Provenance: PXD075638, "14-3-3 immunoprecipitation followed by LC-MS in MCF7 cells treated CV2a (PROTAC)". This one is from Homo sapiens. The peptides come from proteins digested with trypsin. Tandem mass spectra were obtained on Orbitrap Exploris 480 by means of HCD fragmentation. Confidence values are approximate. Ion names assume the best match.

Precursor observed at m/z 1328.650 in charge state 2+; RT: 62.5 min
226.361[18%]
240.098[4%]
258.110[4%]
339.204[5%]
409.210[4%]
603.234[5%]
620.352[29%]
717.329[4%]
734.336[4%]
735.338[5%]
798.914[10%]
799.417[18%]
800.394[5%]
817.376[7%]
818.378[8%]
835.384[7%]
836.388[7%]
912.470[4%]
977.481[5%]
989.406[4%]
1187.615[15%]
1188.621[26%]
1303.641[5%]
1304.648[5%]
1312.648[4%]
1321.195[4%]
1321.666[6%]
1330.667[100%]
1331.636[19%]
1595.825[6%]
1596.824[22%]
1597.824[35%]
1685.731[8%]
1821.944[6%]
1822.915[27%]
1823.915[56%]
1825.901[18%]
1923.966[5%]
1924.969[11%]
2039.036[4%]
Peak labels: 240.098 b2-18; 258.110 b2; 603.234 b5-18; 620.352 y6; 734.336 b6; 817.376 b7-18; 835.384 b7; 836.388 b7 iso1; 1187.615 y11; 1595.825 y15; 1821.944 y17
ID: EQFDTLTPEPPVDPNQEVPPGPPR, strong, 90%
Elemental formula: C118H178N30O40
Theoretical neutral mass: 2655.2817 Da
Matched intensity: 17%
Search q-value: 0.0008
Protein match: La-related protein 1 (LARP1, Q6PKG0)
Position in protein: 718-741
Order not shown by the fragments: E1-Q2, F3-L6, P8-E9, P10-D13, P14-V18, P19-R24